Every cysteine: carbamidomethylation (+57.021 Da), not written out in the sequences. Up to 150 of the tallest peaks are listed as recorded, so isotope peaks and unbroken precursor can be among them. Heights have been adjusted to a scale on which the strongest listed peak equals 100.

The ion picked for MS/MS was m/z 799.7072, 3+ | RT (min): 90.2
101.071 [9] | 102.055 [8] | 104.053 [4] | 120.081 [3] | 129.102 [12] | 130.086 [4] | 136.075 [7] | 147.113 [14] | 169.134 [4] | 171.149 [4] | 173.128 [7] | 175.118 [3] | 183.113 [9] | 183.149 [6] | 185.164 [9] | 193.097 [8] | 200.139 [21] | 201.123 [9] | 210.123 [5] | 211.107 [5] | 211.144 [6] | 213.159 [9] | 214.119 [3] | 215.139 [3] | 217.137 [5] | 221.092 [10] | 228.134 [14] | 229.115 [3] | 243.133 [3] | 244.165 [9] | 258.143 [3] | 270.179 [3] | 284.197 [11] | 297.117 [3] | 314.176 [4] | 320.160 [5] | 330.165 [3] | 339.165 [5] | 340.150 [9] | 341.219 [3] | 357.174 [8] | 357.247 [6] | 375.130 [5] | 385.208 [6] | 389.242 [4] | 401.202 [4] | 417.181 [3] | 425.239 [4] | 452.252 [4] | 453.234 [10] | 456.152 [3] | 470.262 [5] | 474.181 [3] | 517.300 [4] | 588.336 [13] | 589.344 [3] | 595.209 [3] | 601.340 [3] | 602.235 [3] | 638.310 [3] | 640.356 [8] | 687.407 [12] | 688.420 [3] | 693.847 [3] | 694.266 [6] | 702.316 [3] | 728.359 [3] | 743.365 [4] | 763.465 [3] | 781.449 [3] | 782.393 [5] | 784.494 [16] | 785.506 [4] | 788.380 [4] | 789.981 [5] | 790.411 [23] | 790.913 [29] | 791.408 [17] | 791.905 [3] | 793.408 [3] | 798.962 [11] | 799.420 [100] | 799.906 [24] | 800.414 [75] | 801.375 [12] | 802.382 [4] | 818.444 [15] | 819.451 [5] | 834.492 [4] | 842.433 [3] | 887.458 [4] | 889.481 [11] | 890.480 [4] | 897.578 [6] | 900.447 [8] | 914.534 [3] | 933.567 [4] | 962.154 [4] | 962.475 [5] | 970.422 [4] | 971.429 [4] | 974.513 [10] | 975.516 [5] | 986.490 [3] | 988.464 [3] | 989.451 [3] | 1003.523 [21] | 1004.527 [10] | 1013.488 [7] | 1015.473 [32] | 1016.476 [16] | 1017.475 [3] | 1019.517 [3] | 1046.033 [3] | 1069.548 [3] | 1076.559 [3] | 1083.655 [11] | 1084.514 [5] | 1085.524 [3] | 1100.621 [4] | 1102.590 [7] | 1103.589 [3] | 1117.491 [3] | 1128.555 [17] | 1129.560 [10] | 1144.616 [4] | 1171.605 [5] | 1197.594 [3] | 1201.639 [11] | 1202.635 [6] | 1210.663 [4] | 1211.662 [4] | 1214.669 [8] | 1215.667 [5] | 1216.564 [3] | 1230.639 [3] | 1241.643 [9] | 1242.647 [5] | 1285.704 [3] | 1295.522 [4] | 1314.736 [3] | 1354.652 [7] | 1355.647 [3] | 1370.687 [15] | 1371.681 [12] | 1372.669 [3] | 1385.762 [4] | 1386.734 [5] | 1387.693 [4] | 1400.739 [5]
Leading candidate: GYVCDVTNEEQVNAMVAQIEK
Confidence: 99%
Runners-up: none in contention
Mods: only the fixed ones | Molecular formula: C100H161N27O37S2 | Intensity explained: 18% | Bond coverage: 11 of 20
Ion assignments:
- 101.071: Imm-Q
- 102.055: Imm-E
- 104.053: Imm-M
- 129.102: y1-H2O
- 130.086: y1-NH3
- 136.075: Imm-Y
- 147.113: y1
- 193.097: a2
- 221.092: b2
- 258.143: y2-H2O
- 320.160: b3
- 389.242: y3
- 517.300: y4
- 588.336: y5
- 589.344: y5 isotope
- 687.407: y6
- 818.444: y7
- 819.451: y7 isotope
- 889.481: y8
- 890.480: y8 isotope
- 986.490: y9-NH3
- 1003.523: y9
- 1004.527: y9 isotope
- 1102.590: y10
- 1103.589: y10 isotope
- 1295.522: b11
Looks chimeric with: QVELIDVYNDYVK/2 at m/z 799.41, with b2 228.134, b3 357.174, b4 470.262, y5 638.310, y6 801.375, y7 900.447, y8 1015.473, y9 1128.555, y10 1241.643, y11 1370.687

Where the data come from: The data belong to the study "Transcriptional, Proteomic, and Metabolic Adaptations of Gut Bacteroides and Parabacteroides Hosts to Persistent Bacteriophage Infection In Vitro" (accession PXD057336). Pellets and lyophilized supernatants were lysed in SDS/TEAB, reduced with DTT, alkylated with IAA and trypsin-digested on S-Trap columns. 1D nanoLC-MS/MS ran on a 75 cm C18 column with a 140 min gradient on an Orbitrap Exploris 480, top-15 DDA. Cleavage enzyme: trypsin. Spectra from Orbitrap Exploris 480, fragmentation method HCD.